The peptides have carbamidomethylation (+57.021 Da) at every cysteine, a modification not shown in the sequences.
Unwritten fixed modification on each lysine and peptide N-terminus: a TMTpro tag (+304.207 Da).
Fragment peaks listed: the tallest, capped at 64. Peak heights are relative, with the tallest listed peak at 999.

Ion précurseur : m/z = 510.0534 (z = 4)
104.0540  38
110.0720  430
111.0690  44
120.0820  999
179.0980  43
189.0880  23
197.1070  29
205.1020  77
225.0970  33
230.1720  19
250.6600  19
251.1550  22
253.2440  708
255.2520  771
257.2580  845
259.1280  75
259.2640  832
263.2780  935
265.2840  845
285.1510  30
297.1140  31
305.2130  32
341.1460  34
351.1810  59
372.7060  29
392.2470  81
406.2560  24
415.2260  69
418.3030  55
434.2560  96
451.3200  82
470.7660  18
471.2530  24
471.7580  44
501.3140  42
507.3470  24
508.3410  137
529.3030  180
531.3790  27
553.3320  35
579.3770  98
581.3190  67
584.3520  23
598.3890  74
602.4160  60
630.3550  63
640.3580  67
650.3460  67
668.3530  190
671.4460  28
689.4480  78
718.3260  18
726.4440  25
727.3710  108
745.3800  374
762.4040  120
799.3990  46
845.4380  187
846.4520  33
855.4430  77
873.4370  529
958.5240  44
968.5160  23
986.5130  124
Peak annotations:
- 451.3200: y1+ +K
- 508.3410: y2+ +G
- 579.3770: y3+ +A
- 726.4440: y4+ +F
- 392.2470: b1+ +S
- 529.3030: b2+ +H
- 630.3550: b3+ +T
- 745.3800: b4+ +D
- 873.4370: b5+ +Q
- 986.5130: b6+ +L
- 727.3710: b4-H2O+
- 968.5160: b6-H2O+
- 501.3140: a2+
- 845.4380: a5+
- 958.5240: a6+
- 110.0720: immonium H
- 120.0820: immonium F
- 305.2130: tag ion
Proposed peptide: SHTDQLVLIFAGK
Conf.: very strong
Alternative assignments: -
Calculated mass: 2036.1916 Da
Intensity explained: 34%
Backbone bonds with an ion: 10 of 12
From protein: Ubiquilin 1 (Ubqln1, A0A8C2LS57)
Protein positions: 63-75
Neutral mass: 2036.184 Da

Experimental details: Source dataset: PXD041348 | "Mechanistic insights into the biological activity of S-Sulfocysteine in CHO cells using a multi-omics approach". Sample from Cricetulus griseus. Experimental condition: run type: fraction series; strain: CHO-K1 GS; material: cells; extract: tryptic peptides, high pH reversed-phase fraction; fraction: fraction 4. The peptides result from digestion with trypsin. Recorded on timsTOF Pro.